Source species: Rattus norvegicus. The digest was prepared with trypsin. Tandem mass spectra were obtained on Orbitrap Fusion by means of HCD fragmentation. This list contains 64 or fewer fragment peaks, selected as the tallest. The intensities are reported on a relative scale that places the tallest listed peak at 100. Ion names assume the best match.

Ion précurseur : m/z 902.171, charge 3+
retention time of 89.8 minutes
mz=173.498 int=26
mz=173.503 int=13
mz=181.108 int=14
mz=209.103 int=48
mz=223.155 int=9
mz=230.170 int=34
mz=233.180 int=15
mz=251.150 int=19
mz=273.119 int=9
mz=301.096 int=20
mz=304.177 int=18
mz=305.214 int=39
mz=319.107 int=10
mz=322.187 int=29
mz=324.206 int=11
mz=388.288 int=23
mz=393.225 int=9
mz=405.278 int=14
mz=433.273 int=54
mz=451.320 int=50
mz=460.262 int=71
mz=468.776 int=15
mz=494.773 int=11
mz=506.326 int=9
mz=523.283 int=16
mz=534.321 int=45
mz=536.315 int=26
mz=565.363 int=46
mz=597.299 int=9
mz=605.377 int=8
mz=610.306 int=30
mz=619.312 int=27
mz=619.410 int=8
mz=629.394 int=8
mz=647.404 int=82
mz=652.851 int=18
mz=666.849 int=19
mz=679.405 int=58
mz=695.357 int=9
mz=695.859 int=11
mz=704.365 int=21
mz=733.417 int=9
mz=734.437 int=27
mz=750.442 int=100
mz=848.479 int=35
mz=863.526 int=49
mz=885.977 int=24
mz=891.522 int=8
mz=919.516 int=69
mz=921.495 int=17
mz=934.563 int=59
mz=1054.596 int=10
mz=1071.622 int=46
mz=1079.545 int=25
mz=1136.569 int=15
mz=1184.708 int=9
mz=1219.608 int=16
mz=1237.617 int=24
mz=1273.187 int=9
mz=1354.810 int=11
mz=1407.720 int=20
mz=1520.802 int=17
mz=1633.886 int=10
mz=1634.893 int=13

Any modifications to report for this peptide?
Yes (a TMTpro tag on the N-terminus, carbamidomethylation on C7 and a TMTpro tag on K20).

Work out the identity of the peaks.
y1 at 451.320, y2 at 565.363, y3 at 679.405, y4 at 750.442, y5 at 863.526, y6 at 934.563, y7 at 1071.622, y7^2+ at 536.315, y8 at 1184.708, y10 at 1354.810, b1 at 433.273, b2 at 534.321, b3 at 647.404, b4 at 734.437, b5 at 848.479, b6 at 919.516, b7 at 1079.545, b8 at 1136.569, b9 at 1237.617, b11 at 1407.720, b12 at 1520.802, b13 at 1633.886, b14^2+ at 885.977, b15^2+ at 921.495, y4-NH3 at 733.417, y7-NH3 at 1054.596, b3-H2O at 629.394, b9-H2O at 1219.608, a1 at 405.278, a2 at 506.326, a3 at 619.410, a6 at 891.522, int. HA-CO at 181.108, int. HA at 209.103, int. IH-CO at 223.155, int. IH at 251.150, int. SNA at 273.119, int. C[Carbamidomethyl]GT-H2O at 301.096, int. C[Carbamidomethyl]GT at 319.107, int. IHA at 322.187, int. HAIA at 393.225, whole tag at 305.214, b13 iso1 at 1634.893

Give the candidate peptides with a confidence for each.
[TMTpro]-QTISNAC[Carbamidomethyl]GTIGLIHAIANNK[TMTpro] - 99%